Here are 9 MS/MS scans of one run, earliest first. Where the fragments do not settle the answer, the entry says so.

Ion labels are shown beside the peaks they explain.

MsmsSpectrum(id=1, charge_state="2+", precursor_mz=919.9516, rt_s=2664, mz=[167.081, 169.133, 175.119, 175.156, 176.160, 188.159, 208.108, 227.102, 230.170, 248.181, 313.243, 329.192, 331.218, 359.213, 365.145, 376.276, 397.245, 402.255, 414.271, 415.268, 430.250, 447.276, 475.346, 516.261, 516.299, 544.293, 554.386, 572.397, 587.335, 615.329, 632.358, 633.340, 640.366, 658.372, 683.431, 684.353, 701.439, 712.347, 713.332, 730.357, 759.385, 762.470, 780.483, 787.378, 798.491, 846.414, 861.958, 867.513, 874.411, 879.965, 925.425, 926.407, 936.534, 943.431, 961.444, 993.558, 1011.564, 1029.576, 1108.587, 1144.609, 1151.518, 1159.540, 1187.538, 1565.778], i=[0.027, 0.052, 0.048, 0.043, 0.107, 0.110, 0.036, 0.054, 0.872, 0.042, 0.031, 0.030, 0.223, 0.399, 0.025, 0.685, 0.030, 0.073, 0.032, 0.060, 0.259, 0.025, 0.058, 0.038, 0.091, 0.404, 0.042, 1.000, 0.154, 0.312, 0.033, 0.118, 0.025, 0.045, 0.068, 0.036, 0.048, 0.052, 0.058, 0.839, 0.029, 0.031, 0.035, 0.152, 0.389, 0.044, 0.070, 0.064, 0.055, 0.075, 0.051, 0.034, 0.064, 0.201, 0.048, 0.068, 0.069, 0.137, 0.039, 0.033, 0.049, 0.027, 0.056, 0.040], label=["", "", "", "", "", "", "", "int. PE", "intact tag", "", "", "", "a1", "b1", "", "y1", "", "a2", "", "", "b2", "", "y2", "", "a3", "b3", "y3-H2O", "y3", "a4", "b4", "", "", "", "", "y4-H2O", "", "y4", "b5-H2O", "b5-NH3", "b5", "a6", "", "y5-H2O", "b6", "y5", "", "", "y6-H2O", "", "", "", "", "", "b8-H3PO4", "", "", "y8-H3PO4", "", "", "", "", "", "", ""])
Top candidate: (+229.16)-EANAN(+0.98)GS(+79.97)SPEPVK(+229.16)
Confidence in the match: 90%
Mass error: +1.2 ppm | Observed mass: 1837.889 Da

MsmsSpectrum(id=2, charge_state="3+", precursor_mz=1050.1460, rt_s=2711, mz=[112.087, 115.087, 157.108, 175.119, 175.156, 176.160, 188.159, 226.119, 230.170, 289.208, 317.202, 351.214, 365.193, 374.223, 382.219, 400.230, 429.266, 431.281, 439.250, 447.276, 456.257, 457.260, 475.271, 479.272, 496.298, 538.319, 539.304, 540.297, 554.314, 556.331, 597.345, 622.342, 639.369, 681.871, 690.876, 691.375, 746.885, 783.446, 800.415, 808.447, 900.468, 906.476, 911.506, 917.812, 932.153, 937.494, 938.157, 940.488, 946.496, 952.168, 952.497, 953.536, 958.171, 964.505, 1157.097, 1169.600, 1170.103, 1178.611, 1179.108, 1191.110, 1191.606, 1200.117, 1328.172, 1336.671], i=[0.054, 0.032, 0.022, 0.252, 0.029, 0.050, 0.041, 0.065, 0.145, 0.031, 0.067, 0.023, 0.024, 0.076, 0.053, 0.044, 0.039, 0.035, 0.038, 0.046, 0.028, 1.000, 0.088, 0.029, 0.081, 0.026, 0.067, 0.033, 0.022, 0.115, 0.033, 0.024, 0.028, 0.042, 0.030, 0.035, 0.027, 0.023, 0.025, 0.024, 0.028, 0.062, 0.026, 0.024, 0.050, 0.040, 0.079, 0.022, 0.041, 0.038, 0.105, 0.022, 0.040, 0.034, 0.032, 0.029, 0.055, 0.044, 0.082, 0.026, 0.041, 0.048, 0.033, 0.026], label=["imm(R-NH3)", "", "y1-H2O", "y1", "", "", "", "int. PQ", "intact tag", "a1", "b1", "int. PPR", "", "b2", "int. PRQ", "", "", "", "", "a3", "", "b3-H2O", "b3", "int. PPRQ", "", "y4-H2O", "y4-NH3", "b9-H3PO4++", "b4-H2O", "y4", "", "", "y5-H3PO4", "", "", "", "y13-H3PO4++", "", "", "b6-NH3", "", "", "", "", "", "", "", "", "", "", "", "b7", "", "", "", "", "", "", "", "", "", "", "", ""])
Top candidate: (+229.16)-SGTPPRQGS(+79.97)ITS(+79.97)PQANEQSVT(+79.97)PQRR
Confidence in the match: 45%
Other contenders: (+229.16)-SGTPPRQGS(+79.97)ITSPQANEQS(+79.97)VT(+79.97)PQRR (confidence 10%); (+229.16)-SGT(+79.97)PPRQGSITS(+79.97)PQANEQSVT(+79.97)PQRR (confidence 10%); (+229.16)-SGTPPRQGSITS(+79.97)PQANEQS(+79.97)VT(+79.97)PQRR (confidence 5%)
Observed mass: 3147.416 Da

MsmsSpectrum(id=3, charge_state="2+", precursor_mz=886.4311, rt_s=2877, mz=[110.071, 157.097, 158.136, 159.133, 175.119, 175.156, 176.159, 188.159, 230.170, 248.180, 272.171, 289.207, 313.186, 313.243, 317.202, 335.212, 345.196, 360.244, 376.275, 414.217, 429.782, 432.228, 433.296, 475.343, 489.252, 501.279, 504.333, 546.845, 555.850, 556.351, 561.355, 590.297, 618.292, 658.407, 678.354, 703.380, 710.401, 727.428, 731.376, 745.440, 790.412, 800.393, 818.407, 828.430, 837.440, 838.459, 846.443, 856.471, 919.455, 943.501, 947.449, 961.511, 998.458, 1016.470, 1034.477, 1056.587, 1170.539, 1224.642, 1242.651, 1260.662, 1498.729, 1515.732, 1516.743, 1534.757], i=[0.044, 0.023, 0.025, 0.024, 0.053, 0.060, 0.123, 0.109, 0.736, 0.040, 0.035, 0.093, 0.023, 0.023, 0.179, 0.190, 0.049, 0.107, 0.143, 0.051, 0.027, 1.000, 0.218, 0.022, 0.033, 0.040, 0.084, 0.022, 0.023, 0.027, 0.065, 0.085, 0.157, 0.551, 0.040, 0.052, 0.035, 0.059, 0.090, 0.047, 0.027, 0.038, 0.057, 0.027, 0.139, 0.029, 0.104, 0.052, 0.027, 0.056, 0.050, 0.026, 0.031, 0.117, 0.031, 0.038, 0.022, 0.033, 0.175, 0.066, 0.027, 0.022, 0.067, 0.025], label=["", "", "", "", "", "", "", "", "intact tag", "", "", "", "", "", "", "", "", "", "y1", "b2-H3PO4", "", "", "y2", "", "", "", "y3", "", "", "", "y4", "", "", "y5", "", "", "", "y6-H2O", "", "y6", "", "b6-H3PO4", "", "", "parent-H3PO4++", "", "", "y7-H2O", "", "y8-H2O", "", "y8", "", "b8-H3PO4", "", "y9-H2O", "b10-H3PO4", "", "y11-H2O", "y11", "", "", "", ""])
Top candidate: (+229.16)-S(+79.97)N(+0.98)GELSESPGAGK(+229.16)
Confidence in the match: 90%
Mass error: +1.9 ppm | Observed mass: 1770.848 Da

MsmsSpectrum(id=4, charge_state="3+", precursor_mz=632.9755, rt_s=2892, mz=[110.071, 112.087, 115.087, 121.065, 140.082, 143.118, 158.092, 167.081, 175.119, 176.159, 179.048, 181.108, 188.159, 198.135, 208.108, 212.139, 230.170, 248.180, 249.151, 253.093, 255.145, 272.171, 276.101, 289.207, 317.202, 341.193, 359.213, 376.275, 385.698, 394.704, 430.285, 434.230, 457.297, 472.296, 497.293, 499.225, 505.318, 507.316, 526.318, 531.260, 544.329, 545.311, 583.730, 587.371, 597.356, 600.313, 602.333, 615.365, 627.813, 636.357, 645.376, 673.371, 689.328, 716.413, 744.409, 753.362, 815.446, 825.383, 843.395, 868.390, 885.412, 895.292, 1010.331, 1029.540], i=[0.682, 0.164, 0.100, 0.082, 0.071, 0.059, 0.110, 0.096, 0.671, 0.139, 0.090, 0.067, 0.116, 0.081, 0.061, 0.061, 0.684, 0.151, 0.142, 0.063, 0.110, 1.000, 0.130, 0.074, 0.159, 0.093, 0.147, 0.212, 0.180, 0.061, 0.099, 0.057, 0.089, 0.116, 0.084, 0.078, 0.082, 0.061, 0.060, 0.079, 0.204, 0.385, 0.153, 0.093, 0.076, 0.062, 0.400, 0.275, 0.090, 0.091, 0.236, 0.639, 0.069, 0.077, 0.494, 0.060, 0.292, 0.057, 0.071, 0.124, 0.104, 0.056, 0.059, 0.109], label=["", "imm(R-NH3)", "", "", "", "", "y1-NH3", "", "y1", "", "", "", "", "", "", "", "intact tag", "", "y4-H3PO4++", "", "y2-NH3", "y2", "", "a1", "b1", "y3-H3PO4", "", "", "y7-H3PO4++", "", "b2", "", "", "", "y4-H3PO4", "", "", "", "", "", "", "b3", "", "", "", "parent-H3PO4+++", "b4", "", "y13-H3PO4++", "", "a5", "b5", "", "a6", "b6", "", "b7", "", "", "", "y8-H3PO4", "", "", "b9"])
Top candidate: (+229.16)-SLDGAAAVDSADRS(+79.97)PR
Confidence in the match: 99%
Mass error: +5.6 ppm | Observed mass: 1895.905 Da

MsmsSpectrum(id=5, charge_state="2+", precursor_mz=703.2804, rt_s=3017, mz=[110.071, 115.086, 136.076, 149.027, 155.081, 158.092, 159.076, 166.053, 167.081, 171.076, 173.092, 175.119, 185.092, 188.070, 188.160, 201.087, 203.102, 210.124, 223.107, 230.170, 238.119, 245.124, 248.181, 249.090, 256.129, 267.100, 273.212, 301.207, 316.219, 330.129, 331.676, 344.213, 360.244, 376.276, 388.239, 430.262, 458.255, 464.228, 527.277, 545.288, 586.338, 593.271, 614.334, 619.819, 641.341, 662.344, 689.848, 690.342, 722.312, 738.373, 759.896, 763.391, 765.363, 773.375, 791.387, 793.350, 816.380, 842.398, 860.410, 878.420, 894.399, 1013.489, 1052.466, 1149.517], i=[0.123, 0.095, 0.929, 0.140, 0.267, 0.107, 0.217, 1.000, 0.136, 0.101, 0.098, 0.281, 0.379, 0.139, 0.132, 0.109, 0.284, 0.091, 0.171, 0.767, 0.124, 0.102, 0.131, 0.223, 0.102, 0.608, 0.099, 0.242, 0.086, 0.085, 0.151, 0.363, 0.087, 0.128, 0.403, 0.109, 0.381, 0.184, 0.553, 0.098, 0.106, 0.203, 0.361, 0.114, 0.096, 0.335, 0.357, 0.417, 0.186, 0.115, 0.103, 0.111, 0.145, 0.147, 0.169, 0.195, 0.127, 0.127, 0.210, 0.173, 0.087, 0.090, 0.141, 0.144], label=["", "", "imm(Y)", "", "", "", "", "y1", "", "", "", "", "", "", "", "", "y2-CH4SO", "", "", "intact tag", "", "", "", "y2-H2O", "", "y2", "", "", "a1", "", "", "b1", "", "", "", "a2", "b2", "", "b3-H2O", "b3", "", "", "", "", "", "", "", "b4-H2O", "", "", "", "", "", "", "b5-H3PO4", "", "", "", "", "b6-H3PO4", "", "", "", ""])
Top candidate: (+229.16)-NNSYT(+79.97)SYTM(+15.99)
Confidence in the match: 55%
Other contenders: (+229.16)-NNSYTS(+79.97)YTM(+15.99) (confidence 20%); (+229.16)-NNS(+79.97)YTSYTM(+15.99) (confidence 20%)
Observed mass: 1404.546 Da

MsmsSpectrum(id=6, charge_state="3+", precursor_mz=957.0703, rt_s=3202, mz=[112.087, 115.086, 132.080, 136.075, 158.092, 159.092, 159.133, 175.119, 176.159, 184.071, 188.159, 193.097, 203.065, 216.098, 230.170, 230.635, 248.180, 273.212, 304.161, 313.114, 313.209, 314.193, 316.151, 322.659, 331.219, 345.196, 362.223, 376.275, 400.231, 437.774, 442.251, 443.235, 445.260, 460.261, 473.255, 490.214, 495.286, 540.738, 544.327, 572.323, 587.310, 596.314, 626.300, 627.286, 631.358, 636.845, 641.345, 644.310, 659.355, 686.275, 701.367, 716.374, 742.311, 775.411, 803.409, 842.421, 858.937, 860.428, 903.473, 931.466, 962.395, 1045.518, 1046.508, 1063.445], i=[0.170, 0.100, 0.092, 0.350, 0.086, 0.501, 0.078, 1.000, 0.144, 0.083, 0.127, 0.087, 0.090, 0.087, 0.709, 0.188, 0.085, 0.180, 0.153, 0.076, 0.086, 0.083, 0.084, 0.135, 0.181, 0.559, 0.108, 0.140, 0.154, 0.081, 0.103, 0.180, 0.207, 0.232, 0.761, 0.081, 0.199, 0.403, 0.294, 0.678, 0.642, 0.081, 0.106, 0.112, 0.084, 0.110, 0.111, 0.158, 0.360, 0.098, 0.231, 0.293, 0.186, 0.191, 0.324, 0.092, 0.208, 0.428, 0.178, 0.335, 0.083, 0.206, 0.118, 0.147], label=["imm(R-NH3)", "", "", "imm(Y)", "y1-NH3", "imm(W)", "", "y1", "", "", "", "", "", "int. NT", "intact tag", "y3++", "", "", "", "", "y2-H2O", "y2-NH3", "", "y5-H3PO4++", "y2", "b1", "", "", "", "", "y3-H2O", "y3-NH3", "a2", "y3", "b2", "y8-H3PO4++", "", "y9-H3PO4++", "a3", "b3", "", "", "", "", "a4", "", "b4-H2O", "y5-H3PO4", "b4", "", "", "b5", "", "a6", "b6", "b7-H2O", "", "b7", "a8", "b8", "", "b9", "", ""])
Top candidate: (+229.16)-DQVSGSGANNTEWDTGYDS(+79.97)DERR as its M+1 isotope
Confidence in the match: 99%
Observed mass: 2868.189 Da (M+1 peak)

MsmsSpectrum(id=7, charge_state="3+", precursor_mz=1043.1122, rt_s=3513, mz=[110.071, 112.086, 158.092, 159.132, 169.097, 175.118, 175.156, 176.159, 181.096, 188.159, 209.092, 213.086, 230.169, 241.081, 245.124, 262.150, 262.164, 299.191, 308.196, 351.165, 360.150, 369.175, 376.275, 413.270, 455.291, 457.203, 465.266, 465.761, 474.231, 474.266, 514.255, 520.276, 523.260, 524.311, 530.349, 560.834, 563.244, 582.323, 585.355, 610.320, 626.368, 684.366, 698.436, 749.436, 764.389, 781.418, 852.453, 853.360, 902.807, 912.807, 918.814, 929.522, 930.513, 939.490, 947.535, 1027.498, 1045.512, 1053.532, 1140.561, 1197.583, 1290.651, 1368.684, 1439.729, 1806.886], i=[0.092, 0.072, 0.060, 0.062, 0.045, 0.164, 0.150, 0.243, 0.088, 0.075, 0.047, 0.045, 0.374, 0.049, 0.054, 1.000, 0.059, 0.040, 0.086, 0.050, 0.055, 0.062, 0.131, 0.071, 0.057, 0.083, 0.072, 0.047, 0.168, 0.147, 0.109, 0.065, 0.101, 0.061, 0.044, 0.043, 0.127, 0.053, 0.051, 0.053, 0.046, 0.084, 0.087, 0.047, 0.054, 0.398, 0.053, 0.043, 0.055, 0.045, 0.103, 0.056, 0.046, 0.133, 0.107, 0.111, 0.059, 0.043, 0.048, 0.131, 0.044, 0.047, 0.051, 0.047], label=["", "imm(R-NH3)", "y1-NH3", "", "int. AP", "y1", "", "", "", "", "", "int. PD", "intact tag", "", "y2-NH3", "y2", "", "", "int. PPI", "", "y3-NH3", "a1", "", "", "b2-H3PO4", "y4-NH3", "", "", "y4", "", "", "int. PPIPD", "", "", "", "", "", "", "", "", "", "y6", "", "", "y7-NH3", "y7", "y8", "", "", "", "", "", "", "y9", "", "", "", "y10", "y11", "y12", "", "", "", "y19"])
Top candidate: (+229.16)-S(+79.97)RS(+79.97)RS(+79.97)PT(+79.97)PPSSAGLGSNSAPPIPDSR
Confidence in the match: 40%
Other contenders: (+229.16)-S(+79.97)RSRS(+79.97)PT(+79.97)PPSS(+79.97)AGLGSNSAPPIPDSR (confidence 5%); (+229.16)-S(+79.97)RSRS(+79.97)PT(+79.97)PPS(+79.97)SAGLGSNSAPPIPDSR (confidence 5%)
Observed mass: 3126.315 Da

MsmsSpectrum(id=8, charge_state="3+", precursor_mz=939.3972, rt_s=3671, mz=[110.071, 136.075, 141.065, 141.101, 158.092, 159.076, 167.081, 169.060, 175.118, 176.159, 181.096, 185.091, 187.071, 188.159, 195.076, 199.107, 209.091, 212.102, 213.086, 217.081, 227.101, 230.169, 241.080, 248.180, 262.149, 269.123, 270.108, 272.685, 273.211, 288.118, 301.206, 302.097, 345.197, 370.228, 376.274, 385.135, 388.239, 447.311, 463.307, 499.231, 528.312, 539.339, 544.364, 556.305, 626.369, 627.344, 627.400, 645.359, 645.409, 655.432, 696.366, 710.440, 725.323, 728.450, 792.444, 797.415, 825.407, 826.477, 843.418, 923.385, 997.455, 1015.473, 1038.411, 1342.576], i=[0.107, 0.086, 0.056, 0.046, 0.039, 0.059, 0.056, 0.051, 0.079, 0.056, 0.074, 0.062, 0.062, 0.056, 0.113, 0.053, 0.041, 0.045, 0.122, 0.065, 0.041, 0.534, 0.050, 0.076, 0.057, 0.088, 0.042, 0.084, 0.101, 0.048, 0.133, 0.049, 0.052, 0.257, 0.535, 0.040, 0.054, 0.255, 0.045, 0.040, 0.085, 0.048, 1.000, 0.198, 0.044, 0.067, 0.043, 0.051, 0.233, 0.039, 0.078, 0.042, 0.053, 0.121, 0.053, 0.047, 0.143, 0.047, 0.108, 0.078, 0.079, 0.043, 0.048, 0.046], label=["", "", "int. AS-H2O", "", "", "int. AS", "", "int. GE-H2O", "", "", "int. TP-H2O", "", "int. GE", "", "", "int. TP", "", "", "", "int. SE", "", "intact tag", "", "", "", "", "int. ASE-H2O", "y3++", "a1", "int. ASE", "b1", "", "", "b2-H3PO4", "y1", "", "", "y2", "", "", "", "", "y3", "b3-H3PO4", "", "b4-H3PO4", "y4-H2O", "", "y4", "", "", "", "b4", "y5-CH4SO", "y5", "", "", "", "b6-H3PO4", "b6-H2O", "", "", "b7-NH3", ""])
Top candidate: (+229.16)-AS(+79.97)WASENGET(+79.97)DAEGTQM(+15.99)TPAK(+229.16) as its M+1 isotope
Confidence in the match: 45%
Other contenders: (+229.16)-ASWAS(+79.97)EN(+0.98)GETDAEGT(+79.97)QM(+15.99)TPAK(+229.16) (confidence 20%); (+229.16)-AS(+79.97)WASENGETDAEGT(+79.97)QM(+15.99)TPAK(+229.16) as its M+1 isotope (confidence 20%); (+229.16)-AS(+79.97)WAS(+79.97)ENGETDAEGTQM(+15.99)TPAK(+229.16) as its M+1 isotope (confidence 10%)
Observed mass: 2815.170 Da (M+1 peak)

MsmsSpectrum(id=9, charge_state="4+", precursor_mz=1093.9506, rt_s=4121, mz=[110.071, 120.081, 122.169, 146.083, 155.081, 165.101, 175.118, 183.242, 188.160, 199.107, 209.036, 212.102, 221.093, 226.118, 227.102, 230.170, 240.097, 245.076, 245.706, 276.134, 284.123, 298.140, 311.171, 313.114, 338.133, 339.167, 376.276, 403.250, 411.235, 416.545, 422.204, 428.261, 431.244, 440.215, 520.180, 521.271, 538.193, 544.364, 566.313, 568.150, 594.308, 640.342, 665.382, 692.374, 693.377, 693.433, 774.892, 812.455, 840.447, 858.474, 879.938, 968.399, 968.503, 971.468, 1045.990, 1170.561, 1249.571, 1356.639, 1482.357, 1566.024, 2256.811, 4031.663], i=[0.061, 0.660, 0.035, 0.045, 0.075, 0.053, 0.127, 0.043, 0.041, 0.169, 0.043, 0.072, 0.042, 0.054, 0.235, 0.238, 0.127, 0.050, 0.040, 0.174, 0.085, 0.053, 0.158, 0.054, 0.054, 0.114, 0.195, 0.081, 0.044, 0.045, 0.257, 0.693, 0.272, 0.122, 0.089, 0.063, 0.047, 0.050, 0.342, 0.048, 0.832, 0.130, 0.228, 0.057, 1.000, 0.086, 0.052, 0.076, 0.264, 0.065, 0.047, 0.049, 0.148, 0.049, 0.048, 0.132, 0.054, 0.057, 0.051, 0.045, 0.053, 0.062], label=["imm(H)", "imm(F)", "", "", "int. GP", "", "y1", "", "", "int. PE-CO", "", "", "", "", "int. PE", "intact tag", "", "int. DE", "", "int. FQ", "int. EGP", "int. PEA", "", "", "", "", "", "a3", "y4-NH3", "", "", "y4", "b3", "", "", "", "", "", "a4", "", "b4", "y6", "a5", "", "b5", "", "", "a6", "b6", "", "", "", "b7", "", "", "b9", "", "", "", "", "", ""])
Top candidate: (+229.16)-GGSYVFQSDEGPEPEAEESDLDSGS(+79.97)VHS(+79.97)AS(+79.97)GRPDGPVR
Confidence in the match: 20%
Other contenders: (+229.16)-GGSYVFQSDEGPEPEAEESDLDS(+79.97)GS(+79.97)VHSAS(+79.97)GRPDGPVR (confidence 15%); (+229.16)-GGSYVFQSDEGPEPEAEESDLDS(+79.97)GS(+79.97)VHS(+79.97)ASGRPDGPVR (confidence 15%); (+229.16)-GGSYVFQSDEGPEPEAEESDLDS(+79.97)GSVHS(+79.97)AS(+79.97)GRPDGPVR (confidence 15%)
Observed mass: 4371.773 Da

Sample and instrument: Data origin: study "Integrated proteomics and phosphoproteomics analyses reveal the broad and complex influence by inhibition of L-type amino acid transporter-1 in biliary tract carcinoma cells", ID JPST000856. Origin (species): Homo sapiens. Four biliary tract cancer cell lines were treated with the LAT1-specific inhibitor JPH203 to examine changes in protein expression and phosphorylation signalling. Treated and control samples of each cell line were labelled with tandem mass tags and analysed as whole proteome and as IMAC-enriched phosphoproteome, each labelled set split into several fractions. Sample details: strain: KKU-100; material: biliary tract cancer cells; extract: IMAC phosphopeptide enrichment. Digest: trypsin. Instrument = Q Exactive.